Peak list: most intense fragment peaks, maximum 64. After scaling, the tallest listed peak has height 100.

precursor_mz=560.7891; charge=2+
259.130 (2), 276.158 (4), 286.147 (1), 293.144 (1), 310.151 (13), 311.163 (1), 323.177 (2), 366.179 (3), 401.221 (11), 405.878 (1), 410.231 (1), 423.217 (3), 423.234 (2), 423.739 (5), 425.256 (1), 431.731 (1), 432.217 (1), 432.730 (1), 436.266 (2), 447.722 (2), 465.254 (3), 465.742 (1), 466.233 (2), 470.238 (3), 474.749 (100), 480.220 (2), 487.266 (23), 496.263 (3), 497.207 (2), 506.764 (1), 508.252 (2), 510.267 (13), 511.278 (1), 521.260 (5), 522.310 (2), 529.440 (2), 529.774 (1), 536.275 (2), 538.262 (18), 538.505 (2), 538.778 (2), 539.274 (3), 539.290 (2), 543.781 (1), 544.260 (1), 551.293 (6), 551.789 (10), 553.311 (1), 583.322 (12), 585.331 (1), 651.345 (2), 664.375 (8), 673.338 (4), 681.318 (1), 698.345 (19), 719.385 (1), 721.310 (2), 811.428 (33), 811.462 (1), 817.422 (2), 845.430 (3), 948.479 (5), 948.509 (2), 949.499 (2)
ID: TAHIDIH(+57.02)KE (prob. 0.90)
Monoisotopic mass: 1119.5673 Da; Intensity explained: 75%; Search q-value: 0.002; Taxon: Bos taurus; Neutral mass: 1119.564 Da; Order taken from the database: none
Peaks accounted for:
  259.13 y2-NH3
  276.16 y2
  310.15 b3
  366.18 internal-HID
  423.22 b7++
  423.23 b4
  436.27 internal-IH(+57.02)K
  465.74 y7-H2O++
  466.23 y7-NH3++
  470.24 y3
  474.75 y7++
  487.27 b8++
  510.27 y8++
  538.26 b5
  551.29 internal-DIH(+57.02)K
  551.79 p-H2O++
  583.32 y4
  651.35 b6
  681.32 y5-NH3
  698.35 y5
  811.43 y6
  845.43 b7
  948.48 y7

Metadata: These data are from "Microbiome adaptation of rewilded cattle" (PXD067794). Source species: Bos taurus. Conditions of this sample: material: feces; setting: rewilded free-ranging herd, forest and coastal foraging; extract: microbial cell protein, in-gel tryptic digest. The digesting enzyme was trypsin. Run on timsTOF Pro.